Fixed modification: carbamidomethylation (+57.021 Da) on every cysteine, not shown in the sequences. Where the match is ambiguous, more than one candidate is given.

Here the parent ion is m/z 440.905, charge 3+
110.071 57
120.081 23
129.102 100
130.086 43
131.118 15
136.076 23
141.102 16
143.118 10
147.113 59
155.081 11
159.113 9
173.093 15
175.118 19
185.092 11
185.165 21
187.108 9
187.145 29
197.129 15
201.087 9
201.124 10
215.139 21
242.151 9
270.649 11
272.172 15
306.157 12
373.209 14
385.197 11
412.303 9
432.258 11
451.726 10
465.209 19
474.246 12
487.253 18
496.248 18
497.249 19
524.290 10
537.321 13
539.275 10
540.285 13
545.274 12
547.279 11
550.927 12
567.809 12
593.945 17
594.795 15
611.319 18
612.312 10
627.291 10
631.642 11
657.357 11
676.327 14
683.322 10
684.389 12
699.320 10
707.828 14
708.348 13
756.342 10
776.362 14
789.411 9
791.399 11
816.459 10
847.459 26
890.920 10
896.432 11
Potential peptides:
1. VSSSIYFHKPR (confident)
Mods: none | Formula: C61H93N17O16 | Monoisotopic mass: 1319.6986 Da | Bond coverage: 8 of 10 | Neutral mass: 1319.693 Da
Ion assignments:
| m/z | ion |
|---|---|
| 175.118 | y1 |
| 272.172 | y2 |
| 537.321 | y4 |
| 684.389 | y5 |
| 847.459 | y6 |
| 524.290 | y8^2 |
| 567.809 | y9^2 |
| 611.319 | y10^2 |
| 187.108 | b2 |
| 159.113 | a2 |
| 110.071 | imm H |
| 120.081 | imm F |
| 136.076 | imm Y |

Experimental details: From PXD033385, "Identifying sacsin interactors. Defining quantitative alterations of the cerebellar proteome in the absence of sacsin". Organisms in this study: Homo sapiens and Mus musculus. Sample details: strain: C57BL/6; material: cerebellum; genotype: Sacs knockout; extract: whole tissue lysate (8 M urea); method: Orbitrap Exploris 480. Proteolytic enzyme: trypsin. Spectra were acquired by HCD fragmentation.